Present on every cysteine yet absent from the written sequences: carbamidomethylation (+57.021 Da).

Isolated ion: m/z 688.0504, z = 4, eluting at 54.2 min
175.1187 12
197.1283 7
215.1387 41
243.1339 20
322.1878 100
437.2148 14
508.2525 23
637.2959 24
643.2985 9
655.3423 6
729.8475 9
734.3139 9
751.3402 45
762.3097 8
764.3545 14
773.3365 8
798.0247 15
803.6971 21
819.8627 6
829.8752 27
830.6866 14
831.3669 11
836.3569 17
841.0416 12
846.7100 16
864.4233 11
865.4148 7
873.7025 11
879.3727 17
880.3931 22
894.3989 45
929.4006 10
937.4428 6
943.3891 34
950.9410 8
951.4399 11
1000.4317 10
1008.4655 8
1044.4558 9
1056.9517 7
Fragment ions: 175.12 is y1 | 215.14 is a2 | 243.13 is b2 | 322.19 is y2 | 437.21 is y3 | 508.25 is y4 | 637.30 is y5 | 729.85 is b13++ | 734.31 is y6-NH3 | 751.34 is y6 | 764.35 is b14-H3PO4++ | 819.86 is y14-H3PO4++ | 829.88 is b15-H3PO4++ | 836.36 is y21+++ | 864.42 is y7 | 879.37 is y22+++ | 894.40 is b16-H3PO4++ | 943.39 is b16++ | 950.94 is b17-H3PO4++ | 951.44 is b17-H3PO4++ M+1 | 1056.95 is b18++
Top candidate: LEELRDGAESSRDS(+79.97)MEINEADFR
Probability: 65%
Next best: LEELRDGAES(+79.97)SRDSMEINEADFR (15%); LEELRDGAESS(+79.97)RDSMEINEADFR (15%)
Source protein: Brefeldin A-inhibited guanine nucleotide-exchange protein 3 (Arfgef3, Q3UGY8)
Protein positions: 458-480

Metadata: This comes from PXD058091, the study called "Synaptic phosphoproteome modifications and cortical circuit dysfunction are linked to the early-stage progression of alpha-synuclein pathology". The sample is from Mus musculus. Conditions of this sample: strain: C57; material: sensorimotor cortex homogenate; treatment: alpha-synuclein preformed fibrils; time: 3 months post-injection; extract: phosphopeptide enrichment (PolyMAC). Protease for the digest: trypsin. The fragmentation method was HCD, and the measurements were made on Orbitrap Fusion Lumos.